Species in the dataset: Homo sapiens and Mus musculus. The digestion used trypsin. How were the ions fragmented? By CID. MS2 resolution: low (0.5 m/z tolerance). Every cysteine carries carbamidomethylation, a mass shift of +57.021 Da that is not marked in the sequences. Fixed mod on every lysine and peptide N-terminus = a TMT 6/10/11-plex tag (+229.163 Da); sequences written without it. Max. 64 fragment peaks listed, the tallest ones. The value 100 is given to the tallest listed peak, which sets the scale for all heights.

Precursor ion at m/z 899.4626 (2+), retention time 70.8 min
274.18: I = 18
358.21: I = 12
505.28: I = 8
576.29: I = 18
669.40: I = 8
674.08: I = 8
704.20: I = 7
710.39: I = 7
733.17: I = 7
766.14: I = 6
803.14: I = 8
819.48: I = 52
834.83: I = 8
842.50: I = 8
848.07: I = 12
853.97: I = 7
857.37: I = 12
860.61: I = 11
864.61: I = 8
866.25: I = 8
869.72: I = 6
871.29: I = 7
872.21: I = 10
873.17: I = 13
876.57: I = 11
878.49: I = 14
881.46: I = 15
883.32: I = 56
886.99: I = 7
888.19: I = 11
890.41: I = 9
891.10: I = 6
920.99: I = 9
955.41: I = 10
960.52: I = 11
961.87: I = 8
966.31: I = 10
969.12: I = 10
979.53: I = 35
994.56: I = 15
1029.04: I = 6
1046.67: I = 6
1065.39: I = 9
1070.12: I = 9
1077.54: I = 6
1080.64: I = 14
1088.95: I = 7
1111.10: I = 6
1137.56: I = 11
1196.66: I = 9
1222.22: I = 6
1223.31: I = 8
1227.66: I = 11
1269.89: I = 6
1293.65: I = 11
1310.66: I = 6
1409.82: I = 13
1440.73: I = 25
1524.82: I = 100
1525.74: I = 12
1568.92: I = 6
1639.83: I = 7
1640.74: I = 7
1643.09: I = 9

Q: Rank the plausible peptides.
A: QFAQDFVMNVDVR
P(correct): 0.99

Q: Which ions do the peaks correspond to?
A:
- 1524.82: b11
- 819.48: b5
- 979.53: y8
- 1440.73: y12
- 274.18: y2
- 576.29: b3
- 1409.82: b10
- 358.21: b1
- 1525.74: b11 13C
- 1293.65: y11
- 890.41: prec-H2O²⁺
- 1196.66: b8
- 505.28: b2
- 1077.54: y9-NH3
- 1310.66: b9

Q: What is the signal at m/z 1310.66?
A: m/z 1310.66 is assigned as b9, that is, the first 9 residues (QFAQDFVMN), charge 1+.

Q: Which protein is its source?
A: Protein arginine N-methyltransferase 3 (Prmt3, Q922H1, Mus musculus), residues 186 to 198.

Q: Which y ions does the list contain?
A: y2, y8, y11 and y12.

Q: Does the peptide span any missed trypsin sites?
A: No.